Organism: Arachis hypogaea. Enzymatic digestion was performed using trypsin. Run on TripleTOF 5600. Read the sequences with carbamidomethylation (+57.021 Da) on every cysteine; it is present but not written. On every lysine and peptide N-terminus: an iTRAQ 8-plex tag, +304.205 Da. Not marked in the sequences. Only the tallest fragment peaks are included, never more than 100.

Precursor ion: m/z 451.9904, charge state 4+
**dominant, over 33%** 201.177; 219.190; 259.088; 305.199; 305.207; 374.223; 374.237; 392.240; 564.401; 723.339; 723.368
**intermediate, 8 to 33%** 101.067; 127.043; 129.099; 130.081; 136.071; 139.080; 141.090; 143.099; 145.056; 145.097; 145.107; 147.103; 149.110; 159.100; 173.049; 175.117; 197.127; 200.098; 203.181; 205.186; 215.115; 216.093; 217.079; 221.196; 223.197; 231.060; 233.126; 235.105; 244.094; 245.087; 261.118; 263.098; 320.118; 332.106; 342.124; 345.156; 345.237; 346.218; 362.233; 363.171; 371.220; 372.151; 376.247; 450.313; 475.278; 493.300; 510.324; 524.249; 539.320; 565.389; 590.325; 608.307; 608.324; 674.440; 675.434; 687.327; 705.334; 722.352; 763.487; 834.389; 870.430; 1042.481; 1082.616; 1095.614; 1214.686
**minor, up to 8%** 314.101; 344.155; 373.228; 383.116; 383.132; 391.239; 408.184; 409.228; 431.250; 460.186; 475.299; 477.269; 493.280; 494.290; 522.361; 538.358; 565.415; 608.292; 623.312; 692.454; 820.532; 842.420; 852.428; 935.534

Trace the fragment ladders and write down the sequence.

The 4+ precursor at m/z 451.9904 corresponds to a neutral mass of 1803.932 Da.

y series | from C-terminus | start H2O + H+ (19.018):
y2 564.401: +545.383 = possibly K(+304.21) + L/I (order not shown)
y3 692.454: +128.053 = Q
y4 763.487: +71.033 = A
y6 935.534: +172.047 = possibly D + G (order not shown)
y7 1082.616: +147.082 = F
From: last y ion; to: whole peptide (MH+); difference: 722.32 = unidentified residues

b ions read from the N-terminal end; the starting point is a proton (1.007):
b1 392.240: +391.233 = S with the terminal +304.21
b2 493.300: +101.060 = T
b3 608.324: +115.024 = D
b4 723.339: +115.015 = D

What the steps support is STDDF{172.047}AQ{545.383}; they leave the rest open.

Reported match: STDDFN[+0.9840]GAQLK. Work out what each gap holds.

The gap of 172.047 is N[+0.9840]G, calculated 172.048.
The gap of 545.383 is LK[+304.2054], calculated 545.384.
Calculated mass 1803.946 Da; observed 1803.932 Da.

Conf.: 90%
Ion assignments:
244.09,int N[+0.9840]GA
314.10,int TDD-H2O
332.11,int TDD
372.15,int N[+0.9840]GAQ
392.24,b1+
475.28,b2-H2O+
493.30,b2+
564.40,y2+
590.33,y8-H2O++
608.32,b3+
675.43,y3-NH3+
692.45,y3+
705.33,b4-H2O+
723.34,b4+
763.49,y4+
820.53,y5+
842.42,a5+
870.43,b5+
935.53,y6+
1042.48,b7+
1082.62,y7+